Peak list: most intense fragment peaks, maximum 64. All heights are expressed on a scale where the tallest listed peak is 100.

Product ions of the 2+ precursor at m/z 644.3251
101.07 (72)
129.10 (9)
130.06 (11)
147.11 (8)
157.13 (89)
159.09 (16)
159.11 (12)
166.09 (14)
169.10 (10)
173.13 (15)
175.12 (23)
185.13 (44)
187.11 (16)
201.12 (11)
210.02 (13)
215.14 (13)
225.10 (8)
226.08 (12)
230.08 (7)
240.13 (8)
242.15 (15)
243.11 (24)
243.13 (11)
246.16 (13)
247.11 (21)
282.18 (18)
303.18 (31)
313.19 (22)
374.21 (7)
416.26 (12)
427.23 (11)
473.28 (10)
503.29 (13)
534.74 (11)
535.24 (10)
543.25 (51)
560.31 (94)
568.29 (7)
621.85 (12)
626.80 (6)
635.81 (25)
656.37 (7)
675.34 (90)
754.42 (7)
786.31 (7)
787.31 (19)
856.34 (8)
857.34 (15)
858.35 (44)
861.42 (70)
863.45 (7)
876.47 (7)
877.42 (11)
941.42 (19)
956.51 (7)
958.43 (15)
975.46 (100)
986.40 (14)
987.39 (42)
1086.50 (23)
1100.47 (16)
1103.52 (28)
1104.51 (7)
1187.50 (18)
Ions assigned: 175.12: y1, 246.16: y2, 303.18: y3, 416.26: y4, 503.29: y5, 560.31: y6, 675.34: y7, 861.42: y8, 975.46: y9, 1103.52: y10, 185.13: b2, 313.19: b3, 427.23: b4, 958.43: y9-NH3, 1086.50: y10-NH3, 543.25: y10-H2O(2+), 157.13: a2, 635.81: p-NH3(2+), 173.13: int(SL-CO), 201.12: int(SL), 242.15: int(LQ), 243.11: int(QN), 101.07: imm Q, 159.09: imm W
Potential peptides:
1) ALQNWDGSLGAR 99%
Molecular formula: C55H86N18O18 | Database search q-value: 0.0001 | Measured neutral mass: 1286.636 Da | Stretches of unproven order: A1-L2

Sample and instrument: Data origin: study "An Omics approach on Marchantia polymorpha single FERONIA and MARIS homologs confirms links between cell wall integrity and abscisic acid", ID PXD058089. This sample is of Marchantia polymorpha origin. The sample: run type: fraction series; material: thallus with rhizoids; pooled conditions: Tak-1, Tak-2, Mpfer-1, Mpmri-1; extract: strong cation exchange fractionation; fraction: SCX fraction 7. Enzymatic digestion was performed using trypsin. Mass spectrometer: Q Exactive Plus. Fragmentation method: HCD.